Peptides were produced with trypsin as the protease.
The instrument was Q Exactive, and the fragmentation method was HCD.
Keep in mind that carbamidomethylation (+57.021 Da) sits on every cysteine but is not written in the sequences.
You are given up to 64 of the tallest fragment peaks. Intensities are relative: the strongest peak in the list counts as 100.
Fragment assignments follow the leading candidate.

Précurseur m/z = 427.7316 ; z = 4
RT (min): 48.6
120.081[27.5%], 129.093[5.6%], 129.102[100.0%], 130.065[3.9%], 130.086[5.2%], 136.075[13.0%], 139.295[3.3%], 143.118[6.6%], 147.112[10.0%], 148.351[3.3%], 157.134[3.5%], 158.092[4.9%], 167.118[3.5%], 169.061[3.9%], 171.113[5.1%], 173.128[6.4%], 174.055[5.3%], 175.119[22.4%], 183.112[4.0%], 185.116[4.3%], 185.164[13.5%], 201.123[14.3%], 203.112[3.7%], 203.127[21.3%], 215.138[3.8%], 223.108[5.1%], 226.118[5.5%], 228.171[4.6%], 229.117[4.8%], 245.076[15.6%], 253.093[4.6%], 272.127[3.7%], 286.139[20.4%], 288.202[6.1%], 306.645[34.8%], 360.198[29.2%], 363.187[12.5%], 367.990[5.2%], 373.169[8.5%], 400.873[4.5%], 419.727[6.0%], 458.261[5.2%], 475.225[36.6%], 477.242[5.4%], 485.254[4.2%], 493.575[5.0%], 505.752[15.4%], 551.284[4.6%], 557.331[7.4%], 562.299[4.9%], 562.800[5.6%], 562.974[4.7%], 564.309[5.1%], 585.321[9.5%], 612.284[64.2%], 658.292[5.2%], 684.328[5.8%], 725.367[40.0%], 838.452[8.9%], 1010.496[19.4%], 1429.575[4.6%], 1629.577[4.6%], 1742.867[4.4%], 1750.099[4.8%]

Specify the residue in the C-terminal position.
The residue is arginine (R).

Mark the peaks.
143.118 is internal-IG-CO | 158.092 is y1-NH3 | 171.113 is internal-IG | 175.119 is y1 | 185.164 is a2 | 201.123 is internal-DI-CO | 228.171 is internal-VK | 229.117 is internal-DI | 245.076 is internal-DE | 253.093 is internal-HD | 286.139 is internal-IGD | 306.645 is y5++ | 360.198 is y3 | 363.187 is y6++ | 373.169 is internal-KDE | 419.727 is y7++ | 475.225 is y4 | 477.242 is y8++ | 505.752 is y9++ | 557.331 is a5 | 562.299 is y10++ | 562.800 is y10++ iso1 | 585.321 is b5 | 612.284 is y5 | 684.328 is y12++ | 725.367 is y6 | 838.452 is y7 | 1010.496 is y9

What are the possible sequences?
IVKDEIGDILHDNAR [high, 99%]